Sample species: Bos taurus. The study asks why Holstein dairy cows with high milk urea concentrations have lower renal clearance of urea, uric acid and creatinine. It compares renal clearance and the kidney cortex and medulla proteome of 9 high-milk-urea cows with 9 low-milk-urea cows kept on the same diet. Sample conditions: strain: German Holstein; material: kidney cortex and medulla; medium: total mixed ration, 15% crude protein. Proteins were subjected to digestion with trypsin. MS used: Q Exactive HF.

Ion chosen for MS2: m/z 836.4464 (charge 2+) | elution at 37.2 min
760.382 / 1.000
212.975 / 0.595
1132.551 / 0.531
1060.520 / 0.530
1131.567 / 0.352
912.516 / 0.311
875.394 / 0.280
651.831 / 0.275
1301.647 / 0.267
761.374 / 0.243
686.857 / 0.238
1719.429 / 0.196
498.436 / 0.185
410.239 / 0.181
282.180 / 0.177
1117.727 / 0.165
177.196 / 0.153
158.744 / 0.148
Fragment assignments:
760.382  y6
875.394  y7 +D
1060.520  y9 +GK
1131.567  y10 +A
1301.647  y12 +GL
686.857  y13++ +A
912.516  b10
282.180  b3-H2O
410.239  b5-H2O
Likeliest peptide: VTVAGLAGKDPVQC[+71.0371]SR
Match probability: 90%
Also possible: none found
Monoisotopic mass: 1670.8774 Da; Precursor mass error: +0.5 ppm; Share of listed intensity explained: 57%; Cleavages seen: 6 of 15; Species: Bos taurus; Observed mass: 1670.878 Da; Order taken from the database: V1-V3, G5-L6, G8-K9, P11-R16